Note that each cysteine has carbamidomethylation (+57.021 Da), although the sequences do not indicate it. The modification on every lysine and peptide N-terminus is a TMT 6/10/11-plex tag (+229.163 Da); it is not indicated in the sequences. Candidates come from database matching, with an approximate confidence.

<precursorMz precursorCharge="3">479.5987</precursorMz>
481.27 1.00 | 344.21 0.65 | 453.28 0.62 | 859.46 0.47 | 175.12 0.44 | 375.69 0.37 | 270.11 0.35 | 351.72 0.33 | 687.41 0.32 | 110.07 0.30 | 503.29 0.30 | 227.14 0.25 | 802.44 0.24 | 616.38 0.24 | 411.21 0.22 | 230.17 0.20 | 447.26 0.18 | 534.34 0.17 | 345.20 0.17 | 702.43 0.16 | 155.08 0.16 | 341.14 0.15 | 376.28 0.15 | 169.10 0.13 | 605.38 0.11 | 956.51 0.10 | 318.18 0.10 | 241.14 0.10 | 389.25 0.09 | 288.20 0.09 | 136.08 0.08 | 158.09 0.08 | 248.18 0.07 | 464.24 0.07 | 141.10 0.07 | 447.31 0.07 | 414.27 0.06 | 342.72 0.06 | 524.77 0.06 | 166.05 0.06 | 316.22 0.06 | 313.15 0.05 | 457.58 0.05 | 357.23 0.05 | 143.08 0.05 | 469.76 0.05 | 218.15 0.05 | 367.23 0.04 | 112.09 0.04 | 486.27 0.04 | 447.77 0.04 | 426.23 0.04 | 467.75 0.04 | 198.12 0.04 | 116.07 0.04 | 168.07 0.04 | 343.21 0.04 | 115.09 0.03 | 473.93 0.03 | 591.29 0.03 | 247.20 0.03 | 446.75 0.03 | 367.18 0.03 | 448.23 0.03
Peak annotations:
ion	m/z
y1 +R	175.12
y6^2+	375.69
y7^2+ +A	411.21
y8^2+ +L	467.75
b2 +LC	503.29
b3 +L	616.38
b4 +A	687.41
y1-NH3	158.09
y6-NH3^2+	367.18
parent-NH3^3+	473.93
immonium R-NH3	112.09
intact tag	230.17
Peptide call: LCLAVEEFAR (35%)
Observed mass: 1435.774 Da

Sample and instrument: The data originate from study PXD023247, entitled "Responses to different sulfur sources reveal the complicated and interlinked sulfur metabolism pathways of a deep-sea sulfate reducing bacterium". Biological source: Oceanidesulfovibrio marinus. The peptides come from proteins digested with trypsin. Mass spectrometer: Q Exactive Plus. Fragmentation method: HCD.